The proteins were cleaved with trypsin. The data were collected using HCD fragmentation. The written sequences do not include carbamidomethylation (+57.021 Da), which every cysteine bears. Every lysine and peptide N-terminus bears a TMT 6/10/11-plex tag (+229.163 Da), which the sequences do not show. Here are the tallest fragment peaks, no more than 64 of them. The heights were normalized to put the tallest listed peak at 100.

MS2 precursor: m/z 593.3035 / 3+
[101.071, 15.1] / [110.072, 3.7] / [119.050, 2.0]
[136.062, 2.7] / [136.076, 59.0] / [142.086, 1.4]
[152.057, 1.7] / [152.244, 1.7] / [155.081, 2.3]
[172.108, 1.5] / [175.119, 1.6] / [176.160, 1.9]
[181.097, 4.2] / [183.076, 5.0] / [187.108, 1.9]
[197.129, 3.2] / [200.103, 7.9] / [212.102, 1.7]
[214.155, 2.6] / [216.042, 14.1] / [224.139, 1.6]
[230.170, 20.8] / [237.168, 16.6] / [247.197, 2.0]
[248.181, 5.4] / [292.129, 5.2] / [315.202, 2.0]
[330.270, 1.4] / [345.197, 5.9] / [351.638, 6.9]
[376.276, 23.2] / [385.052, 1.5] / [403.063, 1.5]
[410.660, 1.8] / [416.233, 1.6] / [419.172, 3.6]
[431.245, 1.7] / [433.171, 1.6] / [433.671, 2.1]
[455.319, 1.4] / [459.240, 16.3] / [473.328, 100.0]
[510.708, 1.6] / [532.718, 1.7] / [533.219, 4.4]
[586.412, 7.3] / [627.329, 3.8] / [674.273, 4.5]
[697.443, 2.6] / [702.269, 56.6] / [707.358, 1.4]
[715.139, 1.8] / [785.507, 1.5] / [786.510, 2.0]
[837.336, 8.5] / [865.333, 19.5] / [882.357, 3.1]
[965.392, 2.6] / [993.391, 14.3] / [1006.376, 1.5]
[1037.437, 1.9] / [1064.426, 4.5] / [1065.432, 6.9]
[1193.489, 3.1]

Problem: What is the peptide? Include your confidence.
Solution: DNY(+79.97)YQAQLPK
P(correct): 99%

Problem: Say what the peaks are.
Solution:
Imm-Q: 101.071
Imm-Y: 136.076
int. QA-CO: 172.108
int. QA: 200.103
Imm-Y(ph): 216.042
whole tag: 230.170
y2++: 237.168
int. YQ: 292.129
b1: 345.197
y1: 376.276
a2: 431.245
y2-H2O: 455.319
b2: 459.240
y2: 473.328
y3: 586.412
a3: 674.273
y4-NH3: 697.443
b3: 702.269
y5: 785.507
a4: 837.336
b4: 865.333
a5: 965.392
b5: 993.391
b6: 1064.426

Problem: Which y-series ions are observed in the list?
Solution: y1, y2, y3 and y5.